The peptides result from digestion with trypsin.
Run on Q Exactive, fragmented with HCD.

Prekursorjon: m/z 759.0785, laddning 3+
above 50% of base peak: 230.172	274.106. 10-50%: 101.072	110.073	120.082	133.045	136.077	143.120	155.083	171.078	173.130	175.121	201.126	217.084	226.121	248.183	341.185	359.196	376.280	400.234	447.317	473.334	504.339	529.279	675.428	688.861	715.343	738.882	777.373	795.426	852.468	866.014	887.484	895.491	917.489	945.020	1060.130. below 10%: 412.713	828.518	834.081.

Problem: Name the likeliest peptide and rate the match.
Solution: TDGLVSLLTTSK[TMT6plex]DADEPQR 99%

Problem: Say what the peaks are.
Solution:
* 101.072 = imm Q
* 175.121 = y1
* 217.084 = b2
* 230.172 = whole tag
* 274.106 = b3
* 400.234 = y3
* 529.279 = y4
* 715.343 = y6
* 738.882 = y11²⁺
* 795.426 = y12²⁺
* 895.491 = y14²⁺
* 945.020 = y15²⁺

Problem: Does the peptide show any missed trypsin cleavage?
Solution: 1 (after K12).

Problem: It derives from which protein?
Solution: Galactokinase (Galk1, Q9R0N0, Mus musculus), residues 69 to 87.

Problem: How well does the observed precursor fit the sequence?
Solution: The theoretical m/z is 759.0708, which gives an error of +10.1 ppm.

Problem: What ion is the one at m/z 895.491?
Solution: Ion: y14²⁺. m/z: 895.491. Corresponds to the last 14 residues (SLLTTSKDADEPQR), charge 2+.